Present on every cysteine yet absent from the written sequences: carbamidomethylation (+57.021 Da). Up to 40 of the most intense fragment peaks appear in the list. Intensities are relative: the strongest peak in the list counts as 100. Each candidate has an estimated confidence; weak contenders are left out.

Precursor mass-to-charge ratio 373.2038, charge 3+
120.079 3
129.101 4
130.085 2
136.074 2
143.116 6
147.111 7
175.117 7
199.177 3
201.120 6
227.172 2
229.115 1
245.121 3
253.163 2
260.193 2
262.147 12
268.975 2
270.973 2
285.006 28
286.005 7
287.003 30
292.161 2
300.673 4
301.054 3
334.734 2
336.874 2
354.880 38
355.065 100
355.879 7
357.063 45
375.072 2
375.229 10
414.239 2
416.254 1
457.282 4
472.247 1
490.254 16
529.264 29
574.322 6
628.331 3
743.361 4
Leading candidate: LRGSDVDISR (confident, 99%)
PTMs: none | Precursor mass error: +0.7 ppm | Matched intensity: 22% | Backbone bonds with an ion: 6 of 9 | Measured neutral mass: 1116.590 Da
Assignments:
120.079 3 ?
129.101 4 ?
130.085 2 ?
136.074 2 ?
143.116 6 ?
147.111 7 ?
175.117 7 y1
199.177 3 ?
201.120 6 ?
227.172 2 ?
229.115 1 ?
245.121 3 y2-NH3
253.163 2 b2-NH3
260.193 2 ?
262.147 12 y2
268.975 2 ?
270.973 2 ?
285.006 28 ?
286.005 7 ?
287.003 30 ?
292.161 2 ?
300.673 4 ?
301.054 3 ?
334.734 2 ?
336.874 2 ?
354.880 38 ?
355.065 100 ?
355.879 7 ?
357.063 45 ?
375.072 2 ?
375.229 10 y3
414.239 2 b4
416.254 1 ?
457.282 4 ?
472.247 1 y4-H2O
490.254 16 y4
529.264 29 b5
574.322 6 ?
628.331 3 b6
743.361 4 b7

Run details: The biological source of the sample is Arabidopsis thaliana. Enzymatic digestion was performed using trypsin. For these measurements the instrument was Orbitrap Exploris 480 and fragmentation was done by HCD.